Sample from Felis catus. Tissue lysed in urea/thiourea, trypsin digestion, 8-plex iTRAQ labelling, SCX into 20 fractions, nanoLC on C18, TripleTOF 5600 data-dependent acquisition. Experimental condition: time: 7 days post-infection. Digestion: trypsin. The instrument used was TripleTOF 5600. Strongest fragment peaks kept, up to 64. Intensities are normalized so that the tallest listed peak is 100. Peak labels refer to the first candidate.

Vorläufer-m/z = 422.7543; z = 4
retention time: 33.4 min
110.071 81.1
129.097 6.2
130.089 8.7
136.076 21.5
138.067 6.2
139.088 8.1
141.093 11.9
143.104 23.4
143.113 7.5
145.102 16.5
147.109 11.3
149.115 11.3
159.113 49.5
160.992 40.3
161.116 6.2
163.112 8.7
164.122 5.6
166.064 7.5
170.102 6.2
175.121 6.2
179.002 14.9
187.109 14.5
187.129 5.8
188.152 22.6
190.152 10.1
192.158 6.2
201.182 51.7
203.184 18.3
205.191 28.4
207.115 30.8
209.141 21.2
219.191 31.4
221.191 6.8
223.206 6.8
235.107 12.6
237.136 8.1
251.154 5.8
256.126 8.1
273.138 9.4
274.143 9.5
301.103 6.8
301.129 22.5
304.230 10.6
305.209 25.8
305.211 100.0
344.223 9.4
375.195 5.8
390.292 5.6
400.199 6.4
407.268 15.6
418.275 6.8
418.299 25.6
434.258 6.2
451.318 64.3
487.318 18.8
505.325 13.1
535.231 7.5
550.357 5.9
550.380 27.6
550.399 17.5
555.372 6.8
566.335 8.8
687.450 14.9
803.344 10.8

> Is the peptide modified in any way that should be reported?
Yes, the following: an iTRAQ 8-plex tag on the N-terminus and an iTRAQ 8-plex tag on K9.

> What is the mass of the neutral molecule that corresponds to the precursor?
The expression (m/z − 1.00728) × 4 evaluates to 1686.988 Da.

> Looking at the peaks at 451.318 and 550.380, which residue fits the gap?
A difference of 99.062 is observed; it matches valine (V), residue mass 99.068.

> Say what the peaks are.
451.318 y1 +K[+304.2054] | 550.380 y2 +V | 687.450 y3 +H | 344.223 y3(2+) | 418.299 b1 +[+304.2054]-I | 505.325 b2 +S | 487.318 b2-18 | 400.199 internal-YHV | 535.231 internal-SFYH | 110.071 imm H | 136.076 imm Y | 305.211 whole tag

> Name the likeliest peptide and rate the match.
[+304.2054]-ISVSFYHVK[+304.2054] [99%]

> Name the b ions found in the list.
b1 and b2.

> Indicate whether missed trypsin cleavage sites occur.
None.

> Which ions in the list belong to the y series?
y1, y2 and y3.

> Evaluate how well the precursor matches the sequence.
The theoretical value, m/z 422.7552, yields a relative error of -2.2 ppm.